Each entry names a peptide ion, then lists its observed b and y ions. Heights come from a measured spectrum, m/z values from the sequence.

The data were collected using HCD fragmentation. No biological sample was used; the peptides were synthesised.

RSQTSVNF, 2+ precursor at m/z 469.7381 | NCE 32
773.390  82 b7
659.347  93 b6
560.279  100 b5
473.247  20 b4
372.199  14 b3
280.129  33 y2
244.140  3 b2
166.086  86 y1

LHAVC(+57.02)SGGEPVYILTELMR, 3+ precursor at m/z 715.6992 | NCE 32
1383.673  3 b13
1270.589  19 b12
1234.686  19 y10
1137.634  9 y9
1107.525  43 b11
1038.565  71 y8
1008.457  3 b10
911.404  87 b9
875.502  58 y7
782.361  19 b8
762.418  100 y6
725.340  10 b7
692.340  3 b13^2+
668.318  8 b6
649.334  90 y5
635.798  12 b12^2+
617.847  8 y10^2+
581.286  10 b5
554.266  9 b11^2+
548.286  24 y4
504.732  26 b10^2+
456.206  8 b9^2+
421.256  18 b4
419.243  20 y3
391.684  2 b8^2+
363.174  2 b7^2+
322.187  20 b3
306.159  11 y2
251.150  13 b2
175.119  18 y1

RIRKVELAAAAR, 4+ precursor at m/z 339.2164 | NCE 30
519.333  12 b9^2+
483.814  46 b8^2+
459.267  24 y5
448.295  33 b7^2+
426.294  10 b3
391.753  75 b6^2+
388.230  100 y4
362.224  1 y10^3+
327.232  4 b5^2+
317.193  93 y3
299.199  2 b7^3+
277.698  6 b4^2+
261.505  2 b6^3+
246.156  46 y2
230.137  2 y5^2+
213.650  2 b3^2+
194.619  6 y4^2+
175.119  53 y1
159.100  1 y3^2+

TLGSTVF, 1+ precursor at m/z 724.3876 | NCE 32
559.309  20 b6
460.240  27 b5
366.202  5 y3
359.193  30 b4
272.160  72 b3
265.155  40 y2
215.139  100 b2
166.086  11 y1

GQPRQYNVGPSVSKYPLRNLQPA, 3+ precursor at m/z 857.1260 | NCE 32
1626.896  2 y15
1569.875  2 y14
1498.776  2 b14
1472.822  2 y13
1385.790  2 y12
1370.681  5 b13
1286.722  19 y11
1283.649  9 b12
1256.675  5 y22^2+
1199.690  10 y10
1192.645  54 y21^2+
1192.135  36 b21^2+
1184.581  9 b11
1128.106  9 b20^2+
1071.595  41 y9
1014.542  3 b18^2+
1000.496  29 b9
943.474  27 b8
908.531  66 y8
879.950  2 b16^2+
844.406  16 b7
831.423  23 b15^2+
813.952  3 y15^2+
811.478  2 y7
785.441  1 y14^2+
749.892  2 b14^2+
730.363  7 b6
698.394  3 y6
693.399  1 y12^2+
685.844  2 b13^2+
643.864  2 y11^2+
642.328  2 b12^2+
600.348  2 y10^2+
592.794  5 b11^2+
567.300  2 b5
549.278  2 b10^2+
500.752  5 b9^2+
472.241  2 b8^2+
439.241  3 b4
422.707  2 b7^2+
315.166  2 y3
187.108  100 y2
186.087  12 b2

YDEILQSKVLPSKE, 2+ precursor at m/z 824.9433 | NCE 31
1370.789  2 y12
1241.746  5 y11
1189.646  25 b10
1128.662  29 y10
1076.562  17 b9
1015.578  22 y9
977.494  4 b8
887.520  24 y8
849.399  6 b7
800.488  9 y7
762.367  7 b6
751.417  2 b13^2+
743.412  4 y13^2+
685.898  8 y12^2+
672.393  4 y6
634.308  10 b5
621.377  6 y11^2+
573.324  23 y5
564.835  6 y10^2+
521.224  34 b4
460.240  100 y4
408.140  85 b3
363.187  12 y3
279.098  38 b2
276.155  29 y2
148.060  7 y1

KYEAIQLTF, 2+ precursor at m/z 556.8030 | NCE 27
947.520  48 b8
846.472  100 b7
733.388  85 b6
621.361  2 y5
605.329  59 b5
508.277  13 y4
492.245  14 b4
474.263  47 b8^2+
423.740  9 b7^2+
421.208  8 b3
380.218  6 y3
367.198  36 b6^2+
303.168  3 b5^2+
292.166  4 b2
267.134  99 y2
166.086  85 y1